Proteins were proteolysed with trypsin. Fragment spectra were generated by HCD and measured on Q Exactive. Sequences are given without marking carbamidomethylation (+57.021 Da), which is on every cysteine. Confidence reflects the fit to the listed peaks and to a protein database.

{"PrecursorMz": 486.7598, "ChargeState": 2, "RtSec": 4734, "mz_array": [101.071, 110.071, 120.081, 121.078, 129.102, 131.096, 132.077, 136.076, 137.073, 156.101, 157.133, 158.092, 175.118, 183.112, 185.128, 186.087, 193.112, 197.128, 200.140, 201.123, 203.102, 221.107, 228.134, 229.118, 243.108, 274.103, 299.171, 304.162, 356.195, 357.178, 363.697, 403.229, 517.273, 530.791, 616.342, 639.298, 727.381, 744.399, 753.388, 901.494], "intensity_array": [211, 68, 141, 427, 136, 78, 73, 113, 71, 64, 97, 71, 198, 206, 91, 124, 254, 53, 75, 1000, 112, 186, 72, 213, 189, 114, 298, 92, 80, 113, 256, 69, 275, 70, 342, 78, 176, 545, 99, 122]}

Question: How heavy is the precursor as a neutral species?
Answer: The m/z less the proton mass (1.00728), all multiplied by 2, is 971.505 Da.

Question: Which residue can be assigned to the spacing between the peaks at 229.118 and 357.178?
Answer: It works out to 128.060, which fits glutamine (Q) (residue mass 128.059).

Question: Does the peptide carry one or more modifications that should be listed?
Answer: None to report.

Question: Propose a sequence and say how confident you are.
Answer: {"DIQVNVER": "99%"}

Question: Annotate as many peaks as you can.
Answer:
- imm. Q, 101.071
- y1-NH3, 158.092
- y1, 175.118
- int QV-CO, 200.140
- a2, 201.123
- int QV, 228.134
- b2, 229.118
- y2, 304.162
- b3, 357.178
- y6-H2O²⁺, 363.697
- y3, 403.229
- y4, 517.273
- y5, 616.342
- y6-NH3, 727.381
- y6, 744.399

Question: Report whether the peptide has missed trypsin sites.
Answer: There are none.

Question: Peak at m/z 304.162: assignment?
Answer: mz=304.162; ion=y2; description=the last 2 residues (ER), charge 1+